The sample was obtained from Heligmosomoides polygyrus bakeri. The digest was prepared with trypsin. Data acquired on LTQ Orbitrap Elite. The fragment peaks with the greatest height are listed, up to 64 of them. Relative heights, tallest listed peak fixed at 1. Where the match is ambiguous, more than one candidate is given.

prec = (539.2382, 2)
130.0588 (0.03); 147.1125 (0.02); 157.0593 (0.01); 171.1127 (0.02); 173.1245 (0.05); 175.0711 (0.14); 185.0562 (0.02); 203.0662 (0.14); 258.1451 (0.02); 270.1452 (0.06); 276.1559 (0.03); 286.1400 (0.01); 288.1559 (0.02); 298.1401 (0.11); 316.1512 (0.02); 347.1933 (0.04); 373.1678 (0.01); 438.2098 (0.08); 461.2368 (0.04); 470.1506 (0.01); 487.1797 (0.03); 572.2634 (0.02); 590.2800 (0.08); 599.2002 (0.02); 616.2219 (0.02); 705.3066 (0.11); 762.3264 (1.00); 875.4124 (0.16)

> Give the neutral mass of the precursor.
1076.462 Da, calculated as (m/z − 1.00728) × 2.

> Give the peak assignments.
147.1125 is y1; 276.1559 is y2; 347.1933 is y3; 461.2368 is y4; 590.2800 is y5; 705.3066 is y6; 762.3264 is y7; 875.4124 is y8; 438.2098 is y8^2+; 203.0662 is b2; 316.1512 is b3; 258.1451 is y2-H2O; 572.2634 is y5-H2O; 185.0562 is b2-H2O; 298.1401 is b3-H2O; 175.0711 is a2; 288.1559 is a3; 171.1127 is int IG; 286.1400 is int IGD

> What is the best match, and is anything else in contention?
DSIGDENAEK
Assignment confidence: firm, 99%

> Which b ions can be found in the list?
b2 and b3.

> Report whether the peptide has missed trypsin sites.
Zero missed sites.

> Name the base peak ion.
m/z 762.3264 is due to y7, that is, the last 7 residues (GDENAEK), charge 1+.